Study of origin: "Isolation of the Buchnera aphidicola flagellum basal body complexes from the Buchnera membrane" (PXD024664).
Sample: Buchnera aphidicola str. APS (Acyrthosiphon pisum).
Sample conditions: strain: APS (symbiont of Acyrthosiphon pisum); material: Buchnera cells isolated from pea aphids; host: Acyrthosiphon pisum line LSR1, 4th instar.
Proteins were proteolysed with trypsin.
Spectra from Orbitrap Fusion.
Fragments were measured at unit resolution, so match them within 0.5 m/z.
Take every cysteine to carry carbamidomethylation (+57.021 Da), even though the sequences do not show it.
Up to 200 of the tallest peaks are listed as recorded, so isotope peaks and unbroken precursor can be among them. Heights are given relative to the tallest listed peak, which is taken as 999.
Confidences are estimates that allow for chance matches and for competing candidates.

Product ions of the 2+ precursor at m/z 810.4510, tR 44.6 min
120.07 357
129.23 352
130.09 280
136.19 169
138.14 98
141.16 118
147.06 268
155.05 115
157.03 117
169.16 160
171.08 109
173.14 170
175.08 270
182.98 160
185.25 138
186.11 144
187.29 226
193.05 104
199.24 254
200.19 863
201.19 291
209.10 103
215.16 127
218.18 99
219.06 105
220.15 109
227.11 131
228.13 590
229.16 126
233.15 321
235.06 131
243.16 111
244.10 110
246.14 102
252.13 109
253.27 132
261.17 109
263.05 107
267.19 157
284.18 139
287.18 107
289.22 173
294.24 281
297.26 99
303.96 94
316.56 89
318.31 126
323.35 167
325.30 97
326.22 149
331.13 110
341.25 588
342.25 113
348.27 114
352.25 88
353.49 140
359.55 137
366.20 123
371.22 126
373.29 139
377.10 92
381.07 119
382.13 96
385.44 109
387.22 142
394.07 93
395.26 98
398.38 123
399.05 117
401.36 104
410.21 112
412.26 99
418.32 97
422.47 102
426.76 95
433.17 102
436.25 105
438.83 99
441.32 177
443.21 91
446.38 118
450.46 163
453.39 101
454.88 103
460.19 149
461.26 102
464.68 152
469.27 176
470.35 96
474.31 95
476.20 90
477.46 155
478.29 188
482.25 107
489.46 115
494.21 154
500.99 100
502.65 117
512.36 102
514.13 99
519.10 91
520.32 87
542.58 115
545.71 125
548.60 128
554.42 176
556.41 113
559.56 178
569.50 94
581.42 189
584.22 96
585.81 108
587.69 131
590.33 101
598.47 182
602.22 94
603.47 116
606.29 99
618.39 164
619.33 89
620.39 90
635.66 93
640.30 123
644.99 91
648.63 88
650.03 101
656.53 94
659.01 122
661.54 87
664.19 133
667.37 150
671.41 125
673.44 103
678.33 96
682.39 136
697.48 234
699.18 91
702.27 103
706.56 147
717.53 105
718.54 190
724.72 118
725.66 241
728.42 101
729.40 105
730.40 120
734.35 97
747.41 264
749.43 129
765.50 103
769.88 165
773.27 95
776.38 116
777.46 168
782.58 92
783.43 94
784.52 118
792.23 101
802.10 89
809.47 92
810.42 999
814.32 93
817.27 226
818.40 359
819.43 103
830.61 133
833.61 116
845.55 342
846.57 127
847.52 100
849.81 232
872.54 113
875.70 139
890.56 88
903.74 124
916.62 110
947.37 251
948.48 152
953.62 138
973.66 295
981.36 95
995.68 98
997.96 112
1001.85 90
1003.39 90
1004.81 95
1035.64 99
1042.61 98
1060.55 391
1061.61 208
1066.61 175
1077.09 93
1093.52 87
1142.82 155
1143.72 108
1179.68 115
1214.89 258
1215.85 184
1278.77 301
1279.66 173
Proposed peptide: IINHFVNDIIFFK, secure
PTMs: none
Elemental formula: C80H118N18O18
Monoisotopic mass: 1618.8871 Da
Error: +0.2 ppm
Share of listed intensity explained: 13%
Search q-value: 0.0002
Precursor neutral mass: 1618.887 Da
Peak labels: 147.06 = y1; 294.24 = y2; 441.32 = y3; 554.42 = y4; 667.37 = y5; 782.58 = y6; 995.68 = y8; 227.11 = b2; 341.25 = b3; 478.29 = b4; 953.62 = b8; 1066.61 = b9; 1179.68 = b10; 129.23 = y1-H2O; 209.10 = b2-H2O; 460.19 = b4-H2O; 199.24 = a2; 120.07 = imm(F)